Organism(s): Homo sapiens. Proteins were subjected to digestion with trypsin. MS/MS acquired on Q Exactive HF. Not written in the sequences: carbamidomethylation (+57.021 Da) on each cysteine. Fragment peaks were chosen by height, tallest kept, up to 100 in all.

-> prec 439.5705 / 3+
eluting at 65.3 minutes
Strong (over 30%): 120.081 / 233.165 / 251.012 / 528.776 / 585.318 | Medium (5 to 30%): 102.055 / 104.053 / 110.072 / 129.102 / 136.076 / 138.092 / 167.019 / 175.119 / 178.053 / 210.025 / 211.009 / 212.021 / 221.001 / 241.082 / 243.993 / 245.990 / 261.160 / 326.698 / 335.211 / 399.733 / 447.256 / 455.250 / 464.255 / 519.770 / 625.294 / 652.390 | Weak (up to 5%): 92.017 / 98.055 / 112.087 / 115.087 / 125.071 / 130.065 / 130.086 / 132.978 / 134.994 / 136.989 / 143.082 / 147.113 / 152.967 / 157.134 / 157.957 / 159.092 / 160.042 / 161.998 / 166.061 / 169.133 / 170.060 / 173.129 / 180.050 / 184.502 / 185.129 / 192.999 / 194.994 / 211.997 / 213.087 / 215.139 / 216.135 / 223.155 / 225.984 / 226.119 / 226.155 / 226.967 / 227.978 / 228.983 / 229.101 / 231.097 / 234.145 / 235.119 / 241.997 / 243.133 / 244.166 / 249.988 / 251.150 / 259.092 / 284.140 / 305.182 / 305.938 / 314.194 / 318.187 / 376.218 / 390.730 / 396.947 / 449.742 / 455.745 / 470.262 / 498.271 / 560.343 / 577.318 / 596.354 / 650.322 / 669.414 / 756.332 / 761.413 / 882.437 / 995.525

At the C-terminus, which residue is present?
Residue: arginine (R).

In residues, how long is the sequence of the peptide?
Length: 10 residues.

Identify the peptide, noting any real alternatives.
1. FLEEEPQLRR	high, 99%

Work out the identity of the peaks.
- imm. E, 102.06
- imm. R-17, 112.09
- imm. F, 120.08
- y1, 175.12
- internal-LE-28, 215.14
- internal-PQ, 226.12
- internal-EE-28, 231.10
- a2, 233.17
- internal-EE-18, 241.08
- internal-LE, 243.13
- internal-EE, 259.09
- b2, 261.16
- y2-17, 314.19
- y5-17(2+), 326.70
- y5(2+), 335.21
- y6-18(2+), 390.73
- y6(2+), 399.73
- y7-18(2+), 455.25
- y7-17(2+), 455.75
- y7(2+), 464.26
- y8-18(2+), 519.77
- y8(2+), 528.78
- y9(2+), 585.32
- y5-17, 652.39
- y5, 669.41

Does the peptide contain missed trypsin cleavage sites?
Missed after R9; count 1.

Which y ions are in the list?
y1, y5, y6, y7, y8 and y9.

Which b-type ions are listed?
b2.